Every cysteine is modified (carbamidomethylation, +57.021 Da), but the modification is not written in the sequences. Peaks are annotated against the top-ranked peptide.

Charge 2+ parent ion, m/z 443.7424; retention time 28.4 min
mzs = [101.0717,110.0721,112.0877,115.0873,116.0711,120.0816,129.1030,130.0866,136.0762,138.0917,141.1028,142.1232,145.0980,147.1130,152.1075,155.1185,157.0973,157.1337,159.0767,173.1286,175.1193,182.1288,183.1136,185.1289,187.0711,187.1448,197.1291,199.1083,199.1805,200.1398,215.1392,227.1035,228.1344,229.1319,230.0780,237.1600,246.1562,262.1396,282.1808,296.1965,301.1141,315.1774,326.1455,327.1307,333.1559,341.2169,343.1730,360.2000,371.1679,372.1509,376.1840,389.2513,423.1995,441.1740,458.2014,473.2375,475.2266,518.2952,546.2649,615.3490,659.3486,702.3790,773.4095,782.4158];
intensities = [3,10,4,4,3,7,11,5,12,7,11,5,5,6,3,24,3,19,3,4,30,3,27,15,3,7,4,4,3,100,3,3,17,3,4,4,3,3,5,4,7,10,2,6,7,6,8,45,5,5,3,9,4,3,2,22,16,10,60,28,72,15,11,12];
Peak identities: 112.09 -> imm. R-NH3, 159.08 -> int AD-CO, 175.12 -> y1, 187.07 -> int AD, 200.14 -> a2, 228.13 -> b2, 229.13 -> y2-NH3, 230.08 -> int DN, 246.16 -> y2, 301.11 -> int ADN, 341.22 -> b3, 343.17 -> y3-NH3, 360.20 -> y3, 372.15 -> int ADNA, 458.20 -> y4-NH3, 475.23 -> y4, 546.26 -> y5, 659.35 -> y6
Top candidate: NLLADNAR - 0.99
PTMs: none
Chemical formula: C36H63N13O13
Error: +3.9 ppm
Matched intensity: 51%
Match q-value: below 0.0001
Order taken from the database: N1-L2
Probably mixed in: LASPETIR (2+, m/z 443.76): 185.13 -> b2, 389.25 -> y3, 518.30 -> y4, 615.35 -> y5, 702.38 -> y6

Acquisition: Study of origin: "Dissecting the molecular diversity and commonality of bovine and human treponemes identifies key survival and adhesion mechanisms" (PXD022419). The sample was digested using trypsin. Data acquired on Q Exactive.